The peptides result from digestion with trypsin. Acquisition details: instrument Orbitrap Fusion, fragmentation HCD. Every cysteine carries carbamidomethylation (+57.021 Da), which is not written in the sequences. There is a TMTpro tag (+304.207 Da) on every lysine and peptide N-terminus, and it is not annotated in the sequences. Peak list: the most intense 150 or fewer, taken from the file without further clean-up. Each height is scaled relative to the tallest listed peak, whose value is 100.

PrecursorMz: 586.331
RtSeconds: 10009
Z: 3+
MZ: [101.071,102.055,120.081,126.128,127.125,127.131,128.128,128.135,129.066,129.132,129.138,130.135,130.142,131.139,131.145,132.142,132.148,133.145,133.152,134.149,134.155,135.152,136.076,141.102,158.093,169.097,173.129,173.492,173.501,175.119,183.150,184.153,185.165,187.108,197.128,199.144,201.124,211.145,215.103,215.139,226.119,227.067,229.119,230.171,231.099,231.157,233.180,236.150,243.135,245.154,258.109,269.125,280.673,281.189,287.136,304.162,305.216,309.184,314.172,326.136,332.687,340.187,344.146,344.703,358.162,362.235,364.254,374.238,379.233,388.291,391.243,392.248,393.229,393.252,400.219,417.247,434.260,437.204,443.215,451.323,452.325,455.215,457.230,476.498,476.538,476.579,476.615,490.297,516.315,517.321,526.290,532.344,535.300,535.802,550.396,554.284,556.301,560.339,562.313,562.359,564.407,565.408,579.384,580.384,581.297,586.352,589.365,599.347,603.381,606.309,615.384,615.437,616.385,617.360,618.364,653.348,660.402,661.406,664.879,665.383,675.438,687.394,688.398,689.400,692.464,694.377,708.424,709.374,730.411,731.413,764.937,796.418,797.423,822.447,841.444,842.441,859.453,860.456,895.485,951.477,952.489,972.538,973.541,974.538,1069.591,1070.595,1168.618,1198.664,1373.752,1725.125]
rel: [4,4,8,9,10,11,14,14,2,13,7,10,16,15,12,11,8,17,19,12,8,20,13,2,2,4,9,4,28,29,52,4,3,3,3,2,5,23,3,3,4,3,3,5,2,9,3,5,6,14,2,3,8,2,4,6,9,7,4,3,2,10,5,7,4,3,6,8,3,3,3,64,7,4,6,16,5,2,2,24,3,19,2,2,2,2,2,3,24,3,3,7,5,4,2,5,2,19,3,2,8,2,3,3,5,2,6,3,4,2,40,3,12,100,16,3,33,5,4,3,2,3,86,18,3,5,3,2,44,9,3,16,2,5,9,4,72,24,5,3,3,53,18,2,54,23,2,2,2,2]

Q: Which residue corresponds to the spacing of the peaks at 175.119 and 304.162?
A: The separation is 129.043, consistent with glutamate (E) at residue mass 129.043.

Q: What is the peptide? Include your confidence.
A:
1. SPAGAPLEDVVIER - very strong

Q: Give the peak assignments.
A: 101.071 [internal AG-CO], 102.055 [Imm-E], 126.128 [reporter], 127.125 [reporter], 127.131 [reporter], 128.128 [reporter], 128.135 [reporter], 129.066 [internal AG], 129.132 [reporter], 129.138 [reporter], 130.135 [reporter], 130.142 [reporter], 131.139 [reporter], 131.145 [reporter], 132.142 [reporter], 132.148 [reporter], 133.145 [reporter], 133.152 [reporter], 134.149 [reporter], 134.155 [reporter], 135.152 [reporter], 141.102 [internal PA-CO], 158.093 [y1-NH3], 169.097 [internal PA], 175.119 [y1], 183.150 [internal PL-CO], 184.153 [internal PL-CO iso1], 187.108 [internal DV-CO], 199.144 [internal VV], 211.145 [internal PL], 215.103 [internal DV], 215.139 [internal LE-CO], 226.119 [internal PAG], 243.135 [internal LE], 287.136 [y2-NH3], 304.162 [y2], 305.216 [tag ion], 314.172 [internal DVV], 326.136 [internal EDV-H2O], 340.187 [internal PLE], 344.146 [internal EDV], 358.162 [internal LED], 364.254 [a1], 392.248 [b1], 393.252 [b1 iso1], 400.219 [y3-NH3], 417.247 [y3], 443.215 [internal EDVV], 455.215 [internal PLED], 457.230 [internal LEDV], 516.315 [y4], 517.321 [y4 iso1], 526.290 [y9-H2O++], 532.344 [a3], 535.300 [y9++], 535.802 [y9++ iso1], 554.284 [internal PLEDV], 560.339 [b3], 589.365 [a4], 599.347 [b4-H2O], 615.384 [y5], 616.385 [y5 iso1], 617.360 [b4], 618.364 [b4 iso1], 653.348 [internal PLEDVV], 660.402 [a5], 661.406 [a5 iso1], 688.398 [b5], 689.400 [b5 iso1], 730.411 [y6], 731.413 [y6 iso1], 841.444 [y7-H2O], 842.441 [y7-H2O iso1], 859.453 [y7], 860.456 [y7 iso1], 972.538 [y8], 973.541 [y8 iso1], 974.538 [y8 iso2], 1069.591 [y9], 1070.595 [y9 iso1]

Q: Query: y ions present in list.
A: y1, y2, y3, y4, y5, y6, y7, y8 and y9.

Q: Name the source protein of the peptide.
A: Peptidyl-prolyl cis-trans isomerase FKBP10 (Fkbp10, Q61576), residues 34 to 47.

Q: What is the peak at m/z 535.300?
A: It is y9++ at m/z 535.300: the last 9 residues (PLEDVVIER), charge 2+.

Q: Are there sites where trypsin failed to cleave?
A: Missed cleavages: none.